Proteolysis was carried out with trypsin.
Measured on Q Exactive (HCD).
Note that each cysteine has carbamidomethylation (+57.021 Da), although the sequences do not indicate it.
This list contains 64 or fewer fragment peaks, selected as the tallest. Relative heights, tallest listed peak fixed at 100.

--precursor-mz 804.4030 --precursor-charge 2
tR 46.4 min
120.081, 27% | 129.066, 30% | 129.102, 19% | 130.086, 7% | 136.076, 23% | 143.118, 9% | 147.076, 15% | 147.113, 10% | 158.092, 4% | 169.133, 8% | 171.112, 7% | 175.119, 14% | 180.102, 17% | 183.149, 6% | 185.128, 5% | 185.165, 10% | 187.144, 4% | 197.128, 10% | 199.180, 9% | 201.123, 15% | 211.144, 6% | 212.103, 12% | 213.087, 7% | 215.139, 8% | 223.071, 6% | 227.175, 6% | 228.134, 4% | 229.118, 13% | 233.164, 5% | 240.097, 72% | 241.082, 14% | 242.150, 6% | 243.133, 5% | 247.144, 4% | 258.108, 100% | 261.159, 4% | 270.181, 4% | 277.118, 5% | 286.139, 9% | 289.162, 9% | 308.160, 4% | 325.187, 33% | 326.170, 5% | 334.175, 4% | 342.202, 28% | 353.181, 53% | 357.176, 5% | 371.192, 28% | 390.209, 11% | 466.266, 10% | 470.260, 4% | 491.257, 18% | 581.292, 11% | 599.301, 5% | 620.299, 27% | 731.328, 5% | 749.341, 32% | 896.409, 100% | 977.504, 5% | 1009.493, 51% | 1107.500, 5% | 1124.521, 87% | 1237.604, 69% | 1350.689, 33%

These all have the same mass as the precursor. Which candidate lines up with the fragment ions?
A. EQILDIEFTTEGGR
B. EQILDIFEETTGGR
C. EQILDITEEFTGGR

EQILDIFEETTGGR, labeled B.

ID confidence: 0.99
Peaks accounted for:
mz,ion
175.12,y1
289.16,y3
390.21,y4
491.26,y5
620.30,y6
749.34,y7
896.41,y8
1009.49,y9
1124.52,y10
1237.60,y11
1350.69,y12
258.11,b2
371.19,b3
599.30,b5
158.09,y1-NH3
731.33,y7-H2O
1107.50,y10-NH3
240.10,b2-H2O
241.08,b2-NH3
353.18,b3-H2O
466.27,b4-H2O
581.29,b5-H2O
199.18,int(IL-CO)
201.12,int(LD-CO)
227.18,int(IL)
229.12,int(LD)
233.16,int(IF-CO)
242.15,int(QI)
261.16,int(IF)
277.12,int(FE)
342.20,int(ILD)
470.26,int(QILD)
120.08,Imm-F